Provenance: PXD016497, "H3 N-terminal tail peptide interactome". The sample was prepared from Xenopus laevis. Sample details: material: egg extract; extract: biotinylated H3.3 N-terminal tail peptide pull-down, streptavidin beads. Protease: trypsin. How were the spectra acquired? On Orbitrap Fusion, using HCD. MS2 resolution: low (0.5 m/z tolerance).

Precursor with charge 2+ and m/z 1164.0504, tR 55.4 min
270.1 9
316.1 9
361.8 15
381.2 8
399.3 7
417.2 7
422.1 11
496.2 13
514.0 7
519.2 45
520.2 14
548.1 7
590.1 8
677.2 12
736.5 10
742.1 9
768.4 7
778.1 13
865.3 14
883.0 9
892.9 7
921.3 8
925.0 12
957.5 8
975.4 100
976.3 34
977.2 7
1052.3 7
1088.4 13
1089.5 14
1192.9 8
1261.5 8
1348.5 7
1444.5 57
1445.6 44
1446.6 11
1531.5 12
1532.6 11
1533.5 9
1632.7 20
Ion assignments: 422.1: y_4 | 519.2: y_5 | 590.1: y_6 | 677.2: y_7 | 975.4: y_10 | 1088.4: y_11 | 1444.5: y_15 | 1531.5: y_16 | 1632.7: y_17 | 316.1: b_3 | 417.2: b_4 | 514.0: b_5-18 | 778.1: b_7-18 | 865.3: b_8-18 | 768.4: a_7 | 520.2: y_5 iso1 | 976.3: y_10 iso1 | 1445.6: y_15 iso1 | 1532.6: y_16 iso1
Proposed peptide: ESVTDYTSPSTALPSNSAPSSTK (almost certain)
Precursor mass error: +2.2 ppm
Backbone bonds with an ion: 11 of 22
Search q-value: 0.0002
Source protein: BAT2 N-terminal domain-containing protein (XELAEV_18025442mg, A0A974HLV1)
Protein positions: 2055-2077
Organism: Xenopus laevis
Order taken from the database: E1-V3, D5-Y6, P9-A12, P14-N16, S20-K23